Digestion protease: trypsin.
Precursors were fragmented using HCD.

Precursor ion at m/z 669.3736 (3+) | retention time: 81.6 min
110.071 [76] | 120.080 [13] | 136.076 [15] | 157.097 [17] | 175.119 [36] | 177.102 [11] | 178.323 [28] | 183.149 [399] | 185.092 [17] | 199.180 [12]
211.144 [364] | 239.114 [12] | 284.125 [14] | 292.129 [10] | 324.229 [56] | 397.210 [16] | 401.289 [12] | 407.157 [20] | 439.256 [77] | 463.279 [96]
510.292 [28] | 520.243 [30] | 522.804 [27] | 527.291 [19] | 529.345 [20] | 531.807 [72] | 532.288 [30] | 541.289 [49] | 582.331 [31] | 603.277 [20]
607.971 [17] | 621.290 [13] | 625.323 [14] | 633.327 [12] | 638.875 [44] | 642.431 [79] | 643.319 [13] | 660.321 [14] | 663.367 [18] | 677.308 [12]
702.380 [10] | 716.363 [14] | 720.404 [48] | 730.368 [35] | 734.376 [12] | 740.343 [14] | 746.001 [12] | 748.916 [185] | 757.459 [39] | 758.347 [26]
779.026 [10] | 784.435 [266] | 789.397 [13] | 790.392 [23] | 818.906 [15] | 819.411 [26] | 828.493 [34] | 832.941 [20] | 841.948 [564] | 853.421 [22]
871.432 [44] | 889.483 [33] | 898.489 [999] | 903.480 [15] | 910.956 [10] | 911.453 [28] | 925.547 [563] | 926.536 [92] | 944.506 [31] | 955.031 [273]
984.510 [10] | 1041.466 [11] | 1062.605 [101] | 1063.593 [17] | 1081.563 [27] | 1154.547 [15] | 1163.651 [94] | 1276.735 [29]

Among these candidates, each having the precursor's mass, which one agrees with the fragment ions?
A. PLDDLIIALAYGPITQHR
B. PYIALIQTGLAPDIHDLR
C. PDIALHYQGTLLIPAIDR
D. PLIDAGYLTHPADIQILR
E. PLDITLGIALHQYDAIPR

(D)

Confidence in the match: confident, 99%
Assigned peaks:
ion	m/z
imm. H	110.071
imm. Y	136.076
y1	175.119
a2	183.149
b2	211.144
int(TH)	239.114
int(PAD)	284.125
int(AGY)	292.129
b3	324.229
int(PADI)	397.210
y3	401.289
int(DAGY)	407.157
b4	439.256
y8++	463.279
b5	510.292
y9-H2O++	522.804
y4	529.345
y9++	531.807
b10-H2O++	532.288
b10++	541.289
y10++	582.331
y11++	638.875
y5	642.431
precursor-H2O+++	663.367
y12++	720.404
y13++	748.916
y6	757.459
y14++	784.435
y7	828.493
y15-H2O++	832.941
y15++	841.948
y16-H2O++	889.483
y16++	898.489
y8	925.547
b9	944.506
y17++	955.031
y9	1062.605
b10	1081.563
y10	1163.651
y11	1276.735